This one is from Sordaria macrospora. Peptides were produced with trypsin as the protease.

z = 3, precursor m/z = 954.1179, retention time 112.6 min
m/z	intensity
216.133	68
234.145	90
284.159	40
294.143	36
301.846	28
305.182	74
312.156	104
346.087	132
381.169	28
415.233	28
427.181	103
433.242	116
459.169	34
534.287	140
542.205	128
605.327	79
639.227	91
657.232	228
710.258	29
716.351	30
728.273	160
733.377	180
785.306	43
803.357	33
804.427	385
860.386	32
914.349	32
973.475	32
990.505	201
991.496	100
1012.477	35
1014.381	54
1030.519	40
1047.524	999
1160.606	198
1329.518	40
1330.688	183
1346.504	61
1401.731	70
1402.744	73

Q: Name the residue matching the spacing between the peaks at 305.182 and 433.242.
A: Spacing 128.060 -> glutamine (Q), residue mass 128.059.

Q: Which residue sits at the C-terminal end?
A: K, lysine.

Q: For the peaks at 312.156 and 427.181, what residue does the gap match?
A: The peaks are 115.025 apart, matching aspartate (D) with residue mass 115.027.

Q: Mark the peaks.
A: {"234.145": "y2 +SK", "305.182": "y3 +A", "433.242": "y4 +Q", "534.287": "y5 +T", "605.327": "y6 +A", "733.377": "y7 +Q", "804.427": "y8 +A", "990.505": "y9 +W", "1047.524": "y10 +G", "1160.606": "y11 +L", "1330.688": "y13 +GL", "1401.731": "y14 +A", "312.156": "b3 +(pyro)-QSI", "427.181": "b4 +D", "542.205": "b5 +D", "657.232": "b6 +D", "728.273": "b7 +A", "785.306": "b8 +G", "1346.504": "b13", "216.133": "y2-H2O", "415.233": "y4-H2O", "716.351": "y7-NH3", "973.475": "y9-NH3", "294.143": "b3-H2O", "639.227": "b6-H2O", "710.258": "b7-H2O", "284.159": "a3", "346.087": "int. DDD", "459.169": "int. IDDD", "1402.744": "y14 13C"}

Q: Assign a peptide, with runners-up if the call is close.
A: (pyro)-QSIDDDAGQTGQM(ox)LAGLLGWAQATQASK - 0.99

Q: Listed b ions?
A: b3, b4, b5, b6, b7, b8 and b13.

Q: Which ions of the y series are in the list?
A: y2, y3, y4, y5, y6, y7, y8, y9, y10, y11, y13 and y14.